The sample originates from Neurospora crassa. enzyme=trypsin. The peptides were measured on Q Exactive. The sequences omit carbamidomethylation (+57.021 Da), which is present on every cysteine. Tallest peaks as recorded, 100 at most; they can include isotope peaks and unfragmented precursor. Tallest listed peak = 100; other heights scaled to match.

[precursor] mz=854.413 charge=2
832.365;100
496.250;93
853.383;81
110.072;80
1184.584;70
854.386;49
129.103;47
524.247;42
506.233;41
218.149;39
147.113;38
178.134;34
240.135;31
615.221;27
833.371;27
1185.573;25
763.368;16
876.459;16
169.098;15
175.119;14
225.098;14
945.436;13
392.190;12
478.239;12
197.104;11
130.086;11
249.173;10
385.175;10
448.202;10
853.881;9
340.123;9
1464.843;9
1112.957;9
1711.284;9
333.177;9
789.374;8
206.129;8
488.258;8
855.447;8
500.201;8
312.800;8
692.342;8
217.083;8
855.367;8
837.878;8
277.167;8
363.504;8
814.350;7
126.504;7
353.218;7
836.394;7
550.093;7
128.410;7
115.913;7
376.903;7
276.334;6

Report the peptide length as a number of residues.
17 residues long.

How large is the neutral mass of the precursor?
From (m/z − 1.00728) × 2 we get 1706.811 Da.

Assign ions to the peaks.
147.113 y1 +K, 218.149 y2 +A, 333.177 y3 +D, 448.202 y4 +D, 832.365 y8, 945.436 y9 +L, 1184.584 y12 +PAA, 524.247 b5, 692.342 b7 +PA, 763.368 b8 +A, 876.459 b9 +L, 129.103 y1-H2O, 130.086 y1-NH3, 814.350 y8-H2O, 506.233 b5-H2O, 496.250 a5, 169.098 int PA, 197.104 int SH-CO, 217.083 int SE, 225.098 int SH, 240.135 int PAA, 340.123 int DSH, 353.218 int PAAL, 385.175 int PASE, 500.201 int PASED, 110.072 H immonium, 833.371 y8 13C

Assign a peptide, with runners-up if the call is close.
LADSHPAALPASEDDAK
Confidence in the match: 99%

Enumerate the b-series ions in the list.
b5, b7, b8 and b9.

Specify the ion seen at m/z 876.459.
m/z 876.459, ion b9, the first 9 residues (LADSHPAAL), charge 1+.

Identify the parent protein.
Kynureninase 2 (kyn-2, Q7RXY2), residues 42 to 58.

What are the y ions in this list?
y1, y2, y3, y4, y8, y9 and y12.